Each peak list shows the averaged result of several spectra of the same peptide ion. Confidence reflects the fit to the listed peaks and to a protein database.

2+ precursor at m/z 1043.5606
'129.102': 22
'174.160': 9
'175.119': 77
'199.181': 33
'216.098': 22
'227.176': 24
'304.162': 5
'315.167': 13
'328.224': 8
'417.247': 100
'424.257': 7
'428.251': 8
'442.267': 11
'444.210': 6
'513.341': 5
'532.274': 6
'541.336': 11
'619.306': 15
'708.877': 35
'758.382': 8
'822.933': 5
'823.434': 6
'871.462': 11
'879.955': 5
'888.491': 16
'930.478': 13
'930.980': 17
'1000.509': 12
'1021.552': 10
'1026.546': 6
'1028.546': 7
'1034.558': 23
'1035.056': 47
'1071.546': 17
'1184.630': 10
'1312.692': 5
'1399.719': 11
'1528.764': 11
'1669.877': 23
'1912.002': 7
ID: LITNVESQLAEIRSDLER (prob. 99%)
Modified residues: none
Bonds covered: 11 of 17
Order not shown by the fragments: S7-E11, I12-R13
Marked peaks: 417.247 (y3), 175.119 (y1), 1035.056 (precursor-17^2+), 708.877 (y12^2+), 199.181 (a2), 227.176 (b2), 1669.877 (b15), 1034.558 (precursor-18^2+), 216.098 (int. TN), 930.980 (y16^2+ M+1), 1071.546 (y9-17), 888.491 (y7), 619.306 (y5), 930.478 (y16^2+), 315.167 (int. TNV), 1000.509 (y8-17), 541.336 (b5), 1528.764 (y13-17), 871.462 (y7-17), 1399.719 (y12-17), 442.267 (b4), 1184.630 (y10-17), 328.224 (b3), 758.382 (y6-17), 428.251 (int. ITNV), 1912.002 (b17), 424.257 (b4-18), 444.210 (int. TNVE), 823.434 (y14^2+ M+1), 532.274 (y4), 304.162 (y2), 822.933 (y14^2+), 1312.692 (y11-17), 879.955 (y15^2+), 513.341 (a5)

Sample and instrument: Sample: Homo sapiens. Which fragmentation method? HCD.